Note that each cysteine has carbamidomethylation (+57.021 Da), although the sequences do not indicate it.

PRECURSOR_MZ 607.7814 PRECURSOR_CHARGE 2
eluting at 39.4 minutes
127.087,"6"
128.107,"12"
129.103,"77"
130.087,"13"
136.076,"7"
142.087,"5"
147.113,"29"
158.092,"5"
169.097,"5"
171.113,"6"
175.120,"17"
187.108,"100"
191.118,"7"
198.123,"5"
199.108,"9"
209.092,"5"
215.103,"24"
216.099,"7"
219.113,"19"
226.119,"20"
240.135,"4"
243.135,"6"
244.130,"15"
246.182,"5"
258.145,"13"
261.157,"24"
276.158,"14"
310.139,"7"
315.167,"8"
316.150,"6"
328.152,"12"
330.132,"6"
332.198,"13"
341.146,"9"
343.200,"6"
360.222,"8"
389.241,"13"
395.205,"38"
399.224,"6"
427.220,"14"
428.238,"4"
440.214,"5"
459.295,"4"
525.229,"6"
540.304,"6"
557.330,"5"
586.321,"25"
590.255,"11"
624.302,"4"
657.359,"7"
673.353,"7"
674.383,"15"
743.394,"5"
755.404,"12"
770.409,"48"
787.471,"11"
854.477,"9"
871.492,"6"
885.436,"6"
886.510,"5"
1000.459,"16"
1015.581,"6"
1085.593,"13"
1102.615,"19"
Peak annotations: 129.103 y1-H2O, 130.087 y1-NH3, 147.113 y1, 187.108 a2, 215.103 b2, 246.182 y2, 330.132 b3, 341.146 internal-PQD, 343.200 y3-H2O, 440.214 internal-PQDV, 525.229 internal-PSPQD, 586.321 y5, 624.302 internal-PSPQDV, 673.353 y6, 770.409 y7, 885.436 y8, 1000.459 y9
Best candidate: DVDDPSPQDVK [secure, 99%]
Elemental formula: C50H79N13O22; Intensity explained: 45%; Backbone bonds with an ion: 7 of 10; Precursor neutral mass: 1213.548 Da

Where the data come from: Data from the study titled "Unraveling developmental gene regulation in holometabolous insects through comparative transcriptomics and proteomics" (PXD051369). Taxonomy: Bombyx mori. Conditions of this sample: material: whole animal; time: pupa, day 3 post-pupation; stage: pupa. Protease used: trypsin. How were the spectra acquired? On Orbitrap Exploris 480, using HCD.